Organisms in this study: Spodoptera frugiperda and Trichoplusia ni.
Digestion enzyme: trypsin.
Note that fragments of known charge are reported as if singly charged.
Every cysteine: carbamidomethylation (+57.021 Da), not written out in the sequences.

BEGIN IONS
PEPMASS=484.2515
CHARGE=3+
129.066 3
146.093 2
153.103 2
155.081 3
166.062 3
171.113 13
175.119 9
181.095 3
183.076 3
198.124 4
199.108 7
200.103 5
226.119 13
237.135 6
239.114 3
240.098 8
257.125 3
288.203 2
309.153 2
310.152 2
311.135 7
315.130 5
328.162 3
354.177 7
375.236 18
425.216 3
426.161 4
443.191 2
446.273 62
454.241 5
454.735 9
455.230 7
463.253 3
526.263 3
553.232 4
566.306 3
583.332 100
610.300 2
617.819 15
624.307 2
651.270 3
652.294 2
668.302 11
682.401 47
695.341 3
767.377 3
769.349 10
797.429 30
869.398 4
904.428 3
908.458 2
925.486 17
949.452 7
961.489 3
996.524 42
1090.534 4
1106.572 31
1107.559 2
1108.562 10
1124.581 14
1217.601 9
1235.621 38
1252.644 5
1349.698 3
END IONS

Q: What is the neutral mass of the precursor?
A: That works out to 1449.733 Da: (m/z − 1.00728) × 3.

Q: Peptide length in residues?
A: Residue count: 13.

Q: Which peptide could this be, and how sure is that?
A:
  TPQQAQDVHASLR (99%)

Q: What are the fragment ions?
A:
y5+ 583.332
y4+ 446.273
y6+ 682.401
y9+ 996.524
y11-NH3+ 1235.621
y10-H2O+ 1106.572
y7+ 797.429
y3+ 375.236
y8+ 925.486
y11-H2O++ 617.819
y10+ 1124.581
internal-PQ 226.119
a2+ 171.113
internal-PQQAQD 668.302
b7+ 769.349
y1+ 175.119
y8-NH3++ 454.735
internal-PQQ 354.177
b4+ 455.230
b2+ 199.108
internal-VH 237.135
internal-AQD 315.130
y11+ 1252.644
internal-QA 200.103
y8-H2O++ 454.241
internal-PQ-CO 198.124
internal-QQA 328.162
internal-QQ 257.125
y12+ 1349.698
y5-NH3+ 566.306
internal-PQQA 425.216
b5+ 526.263
b2-H2O+ 181.095
internal-QAQD 443.191
y8-NH3+ 908.458
y10-NH3+ 1107.559
b3-H2O+ 309.153
y2+ 288.203

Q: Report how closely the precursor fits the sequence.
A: The m/z calculates to 484.2514, so the error is +0.2 ppm.

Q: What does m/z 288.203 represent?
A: m/z 288.203 corresponds to y2+, i.e. the last 2 residues (LR), charge 1+.